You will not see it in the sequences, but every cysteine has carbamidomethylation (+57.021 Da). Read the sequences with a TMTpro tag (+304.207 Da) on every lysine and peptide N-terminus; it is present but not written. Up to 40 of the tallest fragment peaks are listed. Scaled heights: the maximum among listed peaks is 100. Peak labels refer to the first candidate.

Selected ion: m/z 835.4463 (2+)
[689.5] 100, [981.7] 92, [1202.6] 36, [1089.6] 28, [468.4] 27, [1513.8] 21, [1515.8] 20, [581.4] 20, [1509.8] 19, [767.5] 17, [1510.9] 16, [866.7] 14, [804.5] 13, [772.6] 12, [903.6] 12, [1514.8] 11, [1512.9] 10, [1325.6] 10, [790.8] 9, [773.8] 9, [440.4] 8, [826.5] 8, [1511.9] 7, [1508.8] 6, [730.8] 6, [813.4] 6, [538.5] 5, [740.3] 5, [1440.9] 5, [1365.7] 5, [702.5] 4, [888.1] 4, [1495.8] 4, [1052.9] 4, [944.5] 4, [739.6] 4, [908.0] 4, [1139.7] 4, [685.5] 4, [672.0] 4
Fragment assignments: a1 at 440.4; b1 at 468.4; b2 at 581.4; y7 at 689.5; a3 at 739.6; b3 at 767.5; y8 at 804.5; parent-18^2 at 826.5; b4 at 866.7; y9 at 903.6; b5 at 981.7; y10 at 1089.6; b7 at 1139.7; y11 at 1202.6; b9 at 1325.6; b10-17 at 1365.7; b11 at 1495.8
Peptide matches:
1. YIWVDGTGEGLR	99%
Chemical formula: C70[13C]7H117N17[15N]2O22; Calculated monoisotopic mass: 1668.8796 Da; Precursor mass error: -0.9 ppm; Share of listed intensity explained: 67%; Taxon: Mus musculus; Observed mass: 1668.878 Da; Termini: one end was not made by the enzyme

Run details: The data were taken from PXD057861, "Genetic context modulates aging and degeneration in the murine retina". The sample comes from Mus musculus. Sample conditions: material: retina; mixed conditions: nine mouse strains at 4, 12 and 18 months, both sexes, plus pooled carrier channel. Proteins were subjected to digestion with trypsin. Peptides were fragmented with CID and the spectra were recorded on Orbitrap Eclipse. Fragment m/z values are accurate only to about 0.5.